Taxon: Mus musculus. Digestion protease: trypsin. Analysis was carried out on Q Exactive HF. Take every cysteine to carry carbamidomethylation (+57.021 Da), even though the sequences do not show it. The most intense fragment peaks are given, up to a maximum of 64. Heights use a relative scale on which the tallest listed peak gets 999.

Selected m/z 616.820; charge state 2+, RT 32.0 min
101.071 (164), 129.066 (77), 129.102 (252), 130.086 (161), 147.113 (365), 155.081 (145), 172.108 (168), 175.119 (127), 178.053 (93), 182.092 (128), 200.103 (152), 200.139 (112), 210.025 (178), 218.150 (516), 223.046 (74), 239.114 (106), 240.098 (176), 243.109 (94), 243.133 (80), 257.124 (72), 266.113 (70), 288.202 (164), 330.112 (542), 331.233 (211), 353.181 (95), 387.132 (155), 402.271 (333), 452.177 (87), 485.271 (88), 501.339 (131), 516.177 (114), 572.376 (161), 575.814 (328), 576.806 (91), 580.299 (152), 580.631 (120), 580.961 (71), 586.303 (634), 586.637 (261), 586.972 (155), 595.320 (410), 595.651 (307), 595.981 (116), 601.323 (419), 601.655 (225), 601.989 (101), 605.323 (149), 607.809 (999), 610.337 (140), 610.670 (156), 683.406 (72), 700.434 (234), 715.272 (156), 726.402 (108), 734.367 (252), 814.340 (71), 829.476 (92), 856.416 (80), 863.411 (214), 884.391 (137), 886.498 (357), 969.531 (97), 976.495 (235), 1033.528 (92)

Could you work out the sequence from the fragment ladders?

The precursor's neutral mass is 1231.625 Da, given m/z 616.820 and charge 2+.

The y series is read from the C-terminus and starts from water plus a proton (19.018):
y1 147.113: +128.095 = K
y2 218.150: +71.037 = A
y3 331.233: +113.083 = L/I
y4 402.271: +71.038 = A
y5 501.339: +99.068 = V
y6 572.376: +71.037 = A
y7 700.434: +128.058 = Q
y8 829.476: +129.042 = E
y9 886.498: +57.022 = G
y10 1033.528: +147.030 = M(+15.99)
MH+ minus the last y ion: 199.10 = a mass that would fit A + Q

That gives [gap 199.10]M(ox)GEQAVALAK; these steps do not settle the rest. Each L may be isoleucine.

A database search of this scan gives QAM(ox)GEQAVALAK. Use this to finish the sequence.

Gap 199.10 -> QA (199.096)
Calculated mass 1231.623 Da; observed 1231.625 Da.

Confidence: near certain
Annotated peaks:
precursor-H2O 2+: 607.809
b3-NH3: 330.112
y2: 218.150
y1: 147.113
y9: 886.498
y4: 402.271
y1-H2O: 129.102
y7: 700.434
y3: 331.233
a2: 172.108
a1: 101.071
y1-NH3: 130.086
y6: 572.376
b7-NH3: 715.272
b4-NH3: 387.132
b2: 200.103
b9-H2O: 884.391
y5: 501.339
b2-H2O: 182.092
b5-NH3: 516.177
y2-H2O: 200.139
y10-CH4SO: 969.531
y10: 1033.528
y8: 829.476
y7-NH3: 683.406
b8-NH3: 814.340